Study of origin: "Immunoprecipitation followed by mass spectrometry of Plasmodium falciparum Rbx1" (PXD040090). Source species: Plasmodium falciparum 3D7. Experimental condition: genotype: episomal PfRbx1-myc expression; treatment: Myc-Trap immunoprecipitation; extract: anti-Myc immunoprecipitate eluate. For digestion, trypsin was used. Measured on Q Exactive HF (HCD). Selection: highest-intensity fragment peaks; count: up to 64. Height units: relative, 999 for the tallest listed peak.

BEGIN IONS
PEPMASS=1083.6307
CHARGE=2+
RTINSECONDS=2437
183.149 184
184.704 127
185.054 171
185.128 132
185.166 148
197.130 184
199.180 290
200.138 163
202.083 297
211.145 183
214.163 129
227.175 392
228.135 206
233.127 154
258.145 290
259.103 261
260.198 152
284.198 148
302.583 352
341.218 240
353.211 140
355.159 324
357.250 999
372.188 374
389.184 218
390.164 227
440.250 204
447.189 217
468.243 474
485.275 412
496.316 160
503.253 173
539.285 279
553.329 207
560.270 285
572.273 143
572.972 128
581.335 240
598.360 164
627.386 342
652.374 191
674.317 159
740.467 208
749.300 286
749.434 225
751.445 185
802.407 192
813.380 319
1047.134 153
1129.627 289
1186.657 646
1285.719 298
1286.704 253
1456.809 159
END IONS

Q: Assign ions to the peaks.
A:
  260.198 y2+
  357.250 y3+
  627.386 y6+
  740.467 y7+
  1129.627 y10+
  1186.657 y11+
  1285.719 y12+
  227.175 b2+
  341.218 b3+
  485.275 b5+
  598.360 b6+
  496.316 y5-NH3+
  468.243 b5-NH3+
  581.335 b6-NH3+
  199.180 a2+
  258.145 internal-SGL
  259.103 internal-NSG
  284.198 internal-GLL
  372.188 internal-LNSG
  390.164 internal-PYE
  447.189 internal-GPYE
  503.253 internal-PYEI
  674.317 internal-PYEING

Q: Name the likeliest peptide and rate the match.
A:
  ILNSGLLAVVGPYEINGVPLK [99%]

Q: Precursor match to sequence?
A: Theory gives m/z 1083.6303; the error is then +0.4 ppm.